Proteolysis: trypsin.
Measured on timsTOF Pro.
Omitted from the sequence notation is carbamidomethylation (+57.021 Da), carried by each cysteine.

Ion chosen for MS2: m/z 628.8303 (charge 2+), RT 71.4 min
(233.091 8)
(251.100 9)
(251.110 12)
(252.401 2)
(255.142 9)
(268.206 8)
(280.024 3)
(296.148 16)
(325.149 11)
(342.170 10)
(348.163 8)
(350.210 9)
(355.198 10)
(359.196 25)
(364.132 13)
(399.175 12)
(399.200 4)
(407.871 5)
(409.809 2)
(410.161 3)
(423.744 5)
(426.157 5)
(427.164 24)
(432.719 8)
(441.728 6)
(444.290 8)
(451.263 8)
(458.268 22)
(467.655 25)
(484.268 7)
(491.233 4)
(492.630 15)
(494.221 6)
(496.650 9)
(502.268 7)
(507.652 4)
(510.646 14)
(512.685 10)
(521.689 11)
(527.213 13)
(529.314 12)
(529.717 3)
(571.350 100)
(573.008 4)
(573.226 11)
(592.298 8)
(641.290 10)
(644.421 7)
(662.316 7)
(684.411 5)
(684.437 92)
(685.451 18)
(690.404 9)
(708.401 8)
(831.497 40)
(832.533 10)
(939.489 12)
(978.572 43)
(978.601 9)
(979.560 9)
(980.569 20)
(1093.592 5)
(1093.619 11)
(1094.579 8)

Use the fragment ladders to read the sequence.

Neutral precursor mass: 1255.646 Da, from m/z 628.8303 at charge 2+.

Reading from the C-terminal end, the y series starts at water plus a proton (19.018):
y 359.196: +340.178 = residues left unassigned
y 458.268: +99.072 = V
y 571.350: +113.082 = L/I
y 684.437: +113.087 = L/I
y 831.497: +147.060 = F
y 978.572: +147.075 = F
y 1093.592: +115.020 = D
Remaining mass between the last y ion and MH+: 163.06 = Y

b ions: N-terminus first, starting mass one proton (1.007):
b 426.157: +425.150 = residues left unassigned
b 573.226: +147.069 = F

Together the steps give YDFFLLV<gap 340.178>, with each open stretch written as its mass. Read L as L or I.

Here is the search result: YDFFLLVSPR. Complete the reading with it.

340.178 Da is SPR, whose residues add up to 340.186.
The whole peptide comes to 1255.660 Da, against 1255.646 measured.

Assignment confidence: near certain, 99%
Interpreted peaks: 359.20 y(3), 458.27 y(4), 571.35 y(5), 684.44 y(6), 831.50 y(7), 978.57 y(8), 1093.59 y(9), 426.16 b(3), 573.23 b(4), 255.14 y(2)-NH3, 342.17 y(3)-NH3, 251.10 a(2)